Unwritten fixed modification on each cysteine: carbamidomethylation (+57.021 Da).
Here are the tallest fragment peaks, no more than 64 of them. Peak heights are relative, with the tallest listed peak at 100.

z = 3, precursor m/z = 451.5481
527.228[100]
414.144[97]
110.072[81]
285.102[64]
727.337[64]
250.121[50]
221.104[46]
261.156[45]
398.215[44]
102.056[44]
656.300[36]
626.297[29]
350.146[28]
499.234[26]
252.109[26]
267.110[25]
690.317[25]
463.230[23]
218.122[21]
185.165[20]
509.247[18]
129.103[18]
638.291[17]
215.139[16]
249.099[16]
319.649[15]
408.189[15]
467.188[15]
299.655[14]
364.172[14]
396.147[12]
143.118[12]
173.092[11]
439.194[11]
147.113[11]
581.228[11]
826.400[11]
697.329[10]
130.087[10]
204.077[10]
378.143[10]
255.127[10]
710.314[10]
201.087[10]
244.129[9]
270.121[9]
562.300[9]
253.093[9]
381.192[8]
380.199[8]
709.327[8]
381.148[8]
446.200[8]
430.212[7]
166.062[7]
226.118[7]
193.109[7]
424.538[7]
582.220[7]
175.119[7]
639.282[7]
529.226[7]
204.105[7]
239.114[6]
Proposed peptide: M(+15.99)HEIVAEEHNK (0.98)
Precursor mass error: +2.5 ppm; Matched intensity: 78%; Bond coverage: 8 of 10; Residues whose order the peaks leave open: M1-H2
Fragment ions:
102.056 imm. E
110.072 imm. H
129.103 y1-H2O
130.087 y1-NH3
147.113 y1
173.092 AE-CO internal
201.087 AE internal
221.104 b2-CH4SO
239.114 HE-CO internal
244.129 y2-NH3
249.099 HE-H2O internal
252.109 HN internal
255.127 y4-H2O^2+
261.156 y2
267.110 HE internal
285.102 b2
319.649 y5-H2O^2+
350.146 b3-CH4SO
364.172 y6^2+
378.143 EEH-H2O internal
380.199 y3-H2O
381.148 EHN internal
381.192 y3-NH3
396.147 EEH internal
398.215 y3
414.144 b3
430.212 precursor-CH4SO^3+
463.230 b4-CH4SO
467.188 AEEH internal
499.234 a4
509.247 y4-H2O
527.228 b4
562.300 b5-CH4SO
626.297 b5
638.291 y5-H2O
656.300 y5
697.329 b6
709.327 y6-H2O
710.314 y6-NH3
727.337 y6

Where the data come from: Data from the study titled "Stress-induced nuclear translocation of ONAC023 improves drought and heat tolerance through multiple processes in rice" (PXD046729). Organism(s): Oryza sativa. Recorded for this sample: strain: Zhonghua 11 (japonica); material: seedlings; extract: anti-FLAG immunoprecipitation, in-gel trypsin digest. MS instrument: LTQ Orbitrap Velos.